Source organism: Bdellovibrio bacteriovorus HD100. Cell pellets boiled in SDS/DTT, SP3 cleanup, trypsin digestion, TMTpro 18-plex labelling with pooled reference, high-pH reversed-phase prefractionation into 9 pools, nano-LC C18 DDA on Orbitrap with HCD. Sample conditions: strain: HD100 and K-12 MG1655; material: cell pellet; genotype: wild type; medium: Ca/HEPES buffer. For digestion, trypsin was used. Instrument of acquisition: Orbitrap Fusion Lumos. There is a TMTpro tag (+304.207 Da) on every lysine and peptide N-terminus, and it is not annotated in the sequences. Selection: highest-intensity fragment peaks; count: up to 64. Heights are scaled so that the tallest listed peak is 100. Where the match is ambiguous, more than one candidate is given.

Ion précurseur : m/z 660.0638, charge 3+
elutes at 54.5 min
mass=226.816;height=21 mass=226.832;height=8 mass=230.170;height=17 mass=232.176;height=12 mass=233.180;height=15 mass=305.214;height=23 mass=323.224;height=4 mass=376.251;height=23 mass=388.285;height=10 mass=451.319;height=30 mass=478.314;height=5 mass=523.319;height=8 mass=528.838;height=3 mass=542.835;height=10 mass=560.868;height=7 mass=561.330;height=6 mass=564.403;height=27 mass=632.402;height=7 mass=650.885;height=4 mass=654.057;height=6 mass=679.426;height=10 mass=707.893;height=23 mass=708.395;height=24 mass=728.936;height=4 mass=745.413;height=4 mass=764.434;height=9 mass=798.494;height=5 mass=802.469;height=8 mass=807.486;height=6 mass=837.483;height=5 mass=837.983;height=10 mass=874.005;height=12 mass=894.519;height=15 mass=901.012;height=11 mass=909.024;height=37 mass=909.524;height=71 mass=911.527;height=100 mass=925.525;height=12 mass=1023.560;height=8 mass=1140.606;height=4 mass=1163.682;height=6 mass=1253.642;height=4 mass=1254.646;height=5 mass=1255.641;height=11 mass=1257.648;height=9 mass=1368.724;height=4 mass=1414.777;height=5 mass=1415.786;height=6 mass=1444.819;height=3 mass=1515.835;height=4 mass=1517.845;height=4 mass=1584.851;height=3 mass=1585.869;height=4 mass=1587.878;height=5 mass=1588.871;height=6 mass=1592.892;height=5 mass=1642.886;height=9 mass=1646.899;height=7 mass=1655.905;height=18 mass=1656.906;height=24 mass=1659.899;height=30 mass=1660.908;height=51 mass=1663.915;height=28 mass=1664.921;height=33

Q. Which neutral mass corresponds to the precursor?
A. M = (m/z − 1.00728) × 3 = 1977.170 Da.

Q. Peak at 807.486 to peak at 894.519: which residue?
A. Gap: 87.033 | Match: serine (S) | Residue mass: 87.032

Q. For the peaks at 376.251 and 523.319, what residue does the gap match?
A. With a residue mass of 147.068, phenylalanine (F) matches the gap of 147.068.

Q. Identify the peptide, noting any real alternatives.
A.
#1 AFKESQDLK [very strong]

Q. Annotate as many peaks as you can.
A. 451.319 y1, 564.403 y2, 679.426 y3, 807.486 y4, 894.519 y5, 1023.560 y6, 376.251 b1, 523.319 b2, 478.314 b3++, 542.835 b4++, 1414.777 b7, 707.893 b7++, 764.434 b8++, 654.057 parent-H2O+++, 305.214 tag ion, 708.395 b7++ iso1, 1415.786 b7 iso1

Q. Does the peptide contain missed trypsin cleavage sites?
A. Yes, 1; the enzyme did not cut after K3.

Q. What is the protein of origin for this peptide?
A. Cell division protein FtsZ (ftsZ, Q6MIG9), residues 487 to 495.

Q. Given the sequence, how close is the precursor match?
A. m/z calculated: 660.0645. Resulting error: -1.1 ppm.